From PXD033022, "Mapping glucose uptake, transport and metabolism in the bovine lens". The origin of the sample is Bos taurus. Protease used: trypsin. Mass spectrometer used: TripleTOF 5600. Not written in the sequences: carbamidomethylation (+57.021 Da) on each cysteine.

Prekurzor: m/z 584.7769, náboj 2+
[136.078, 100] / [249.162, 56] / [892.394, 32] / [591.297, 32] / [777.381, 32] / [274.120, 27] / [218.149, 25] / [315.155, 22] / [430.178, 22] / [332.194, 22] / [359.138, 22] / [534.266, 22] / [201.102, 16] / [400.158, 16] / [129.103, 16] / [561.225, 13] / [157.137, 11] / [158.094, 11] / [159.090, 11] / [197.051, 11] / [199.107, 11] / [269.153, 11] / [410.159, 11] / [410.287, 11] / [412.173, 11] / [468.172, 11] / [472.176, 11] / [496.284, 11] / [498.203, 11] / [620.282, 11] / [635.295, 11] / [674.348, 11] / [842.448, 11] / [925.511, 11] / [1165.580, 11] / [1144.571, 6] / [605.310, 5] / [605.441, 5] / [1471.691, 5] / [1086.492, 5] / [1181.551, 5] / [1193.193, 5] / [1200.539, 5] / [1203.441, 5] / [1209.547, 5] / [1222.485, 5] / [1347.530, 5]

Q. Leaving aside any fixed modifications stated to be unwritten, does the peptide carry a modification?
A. No, none.

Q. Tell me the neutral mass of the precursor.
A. (m/z − 1.00728) × 2 = 1167.539 Da.

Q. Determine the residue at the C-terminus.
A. The residue is lysine (K).

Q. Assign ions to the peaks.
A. 129.103 -> y1-H2O | 136.078 -> imm(Y) | 159.090 -> imm(W) | 218.149 -> y2 | 249.162 -> a2 | 332.194 -> y3 | 359.138 -> internal DWG | 534.266 -> y5 | 591.297 -> y6 | 635.295 -> b5 | 777.381 -> y7 | 892.394 -> y8

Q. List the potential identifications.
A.
* YLDWGAMNAK (confident)

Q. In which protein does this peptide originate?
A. Gamma-crystallin A (CRYGA, P02527), residues 155 to 164; number of other genes with the same peptide: 1.

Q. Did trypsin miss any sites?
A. There are none.

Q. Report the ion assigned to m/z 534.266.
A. Peak m/z 534.266 -> y5: the last 5 residues (AMNAK), charge 1+.